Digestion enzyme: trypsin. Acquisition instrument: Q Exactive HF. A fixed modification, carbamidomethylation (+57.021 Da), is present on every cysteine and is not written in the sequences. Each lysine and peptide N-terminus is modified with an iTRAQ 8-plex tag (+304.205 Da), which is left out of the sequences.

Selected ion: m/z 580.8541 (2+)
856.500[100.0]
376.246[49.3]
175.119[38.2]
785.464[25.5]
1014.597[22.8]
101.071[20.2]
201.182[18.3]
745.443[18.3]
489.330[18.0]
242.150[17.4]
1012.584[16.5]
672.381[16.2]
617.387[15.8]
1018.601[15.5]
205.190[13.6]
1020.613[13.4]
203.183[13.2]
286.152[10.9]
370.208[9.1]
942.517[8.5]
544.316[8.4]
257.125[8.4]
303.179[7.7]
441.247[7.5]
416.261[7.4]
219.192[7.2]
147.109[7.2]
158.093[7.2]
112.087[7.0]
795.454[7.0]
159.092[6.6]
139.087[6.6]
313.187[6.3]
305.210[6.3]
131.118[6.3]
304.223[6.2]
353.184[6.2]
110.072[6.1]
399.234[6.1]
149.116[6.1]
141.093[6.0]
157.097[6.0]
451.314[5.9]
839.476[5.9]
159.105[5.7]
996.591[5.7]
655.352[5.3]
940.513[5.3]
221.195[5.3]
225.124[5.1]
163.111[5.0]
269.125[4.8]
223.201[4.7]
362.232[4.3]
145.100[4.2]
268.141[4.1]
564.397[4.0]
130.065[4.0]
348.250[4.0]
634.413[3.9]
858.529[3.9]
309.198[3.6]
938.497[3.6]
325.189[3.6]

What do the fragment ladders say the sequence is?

The neutral mass of the precursor (m/z 580.8541, 2+) is 1159.694 Da.

y ions read from the C-terminal end; the starting point is water plus a proton (19.018):
y1 175.119: +156.101 = R
y2 303.179: +128.060 = Q
y3 416.261: +113.082 = L/I
y4 544.316: +128.055 = Q
y5 672.381: +128.065 = Q
y6 785.464: +113.083 = L/I
From the last y ion to the whole peptide (MH+): 375.24 = A with the terminal +304.21

b series, reading in from the N-terminus, initial value a proton (1.007):
b1 376.246: +375.239 = A with the terminal +304.21
b2 489.330: +113.084 = L/I
b3 617.387: +128.057 = Q
b4 745.443: +128.056 = Q
b5 858.529: +113.086 = L/I
MH+ - H2O - last b ion: 284.16 = tentatively Q + R, order unknown

The match is the peptide ALQQLQR. Its calculated mass is 1159.698 Da. Note that the steps do not separate L from I.

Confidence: 0.99
Fragment assignments: 101.071 is immonium Q; 112.087 is immonium R-NH3; 158.093 is y1-NH3; 175.119 is y1; 286.152 is y2-NH3; 303.179 is y2; 305.210 is tag ion; 348.250 is a1; 370.208 is int. LQQ; 376.246 is b1; 399.234 is y3-NH3; 416.261 is y3; 489.330 is b2; 544.316 is y4; 617.387 is b3; 655.352 is y5-NH3; 672.381 is y5; 745.443 is b4; 785.464 is y6; 858.529 is b5